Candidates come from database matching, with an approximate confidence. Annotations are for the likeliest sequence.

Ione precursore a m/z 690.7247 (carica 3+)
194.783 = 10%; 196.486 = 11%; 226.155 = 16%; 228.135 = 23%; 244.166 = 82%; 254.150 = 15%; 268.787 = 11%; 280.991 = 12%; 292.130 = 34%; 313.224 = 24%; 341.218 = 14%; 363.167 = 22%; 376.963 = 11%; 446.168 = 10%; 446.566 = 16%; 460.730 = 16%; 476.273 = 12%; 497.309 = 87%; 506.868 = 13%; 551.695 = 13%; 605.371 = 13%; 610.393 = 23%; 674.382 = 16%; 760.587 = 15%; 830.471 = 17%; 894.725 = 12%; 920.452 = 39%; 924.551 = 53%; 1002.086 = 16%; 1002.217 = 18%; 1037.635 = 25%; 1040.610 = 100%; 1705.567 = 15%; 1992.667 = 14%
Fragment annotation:
y2	244.166
y5	497.309
y6	610.393
y9	924.551
y10	1037.635
b2	292.130
b3	363.167
b9	920.452
y2-H2O	226.155
int. NL	228.135
int. PGV	254.150
int. NLL	341.218
Call: YQATSVVNGLLSNLLPGVPK
Assignment confidence: good
Also possible: -
Modifications: none
Formula: C94H156N24O28
Precursor error: +0.1 ppm
Share of listed intensity explained: 52%
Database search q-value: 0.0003
Order not shown by the fragments: Y1-Q2, T4-G9, S12-L14, P16-V18, P19-K20

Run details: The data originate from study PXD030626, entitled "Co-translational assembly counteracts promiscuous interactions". organism=Saccharomyces cerevisiae. Sample conditions: material: affinity pull-down eluate. Proteins were digested with trypsin. Analysis was carried out on Orbitrap Fusion Lumos. Note that fragments of known charge are reported as if singly charged.